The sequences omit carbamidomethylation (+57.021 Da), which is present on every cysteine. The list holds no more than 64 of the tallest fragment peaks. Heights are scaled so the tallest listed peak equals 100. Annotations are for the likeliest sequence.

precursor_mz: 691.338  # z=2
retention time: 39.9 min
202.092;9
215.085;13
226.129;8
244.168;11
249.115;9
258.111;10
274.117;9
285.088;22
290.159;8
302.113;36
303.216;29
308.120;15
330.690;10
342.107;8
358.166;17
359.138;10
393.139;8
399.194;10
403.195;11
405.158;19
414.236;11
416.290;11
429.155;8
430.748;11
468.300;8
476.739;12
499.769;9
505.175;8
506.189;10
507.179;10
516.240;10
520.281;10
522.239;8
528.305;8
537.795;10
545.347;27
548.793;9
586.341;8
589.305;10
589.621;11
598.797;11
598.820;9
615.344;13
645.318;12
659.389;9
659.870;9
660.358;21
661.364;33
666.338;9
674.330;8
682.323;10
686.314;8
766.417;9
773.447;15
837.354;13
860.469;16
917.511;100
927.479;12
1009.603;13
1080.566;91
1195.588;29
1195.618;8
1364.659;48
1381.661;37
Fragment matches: y2 = 303.22; y5 = 660.36; y5^2 = 330.69; y6 = 773.45; y7 = 860.47; y7^2 = 430.75; y8 = 917.51; y9 = 1080.57; y10 = 1195.59; b2 = 302.11; y10-18^2 = 589.31; a2 = 274.12; precursor-18^2 = 682.32
Possible sequences:
1. WDYGSLEEVKR (0.99)
Modifications: none
Share of listed intensity explained: 38%
Bond coverage: 7 of 10
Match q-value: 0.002

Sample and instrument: Protein digestion was performed with trypsin. MS/MS acquired on timsTOF Pro.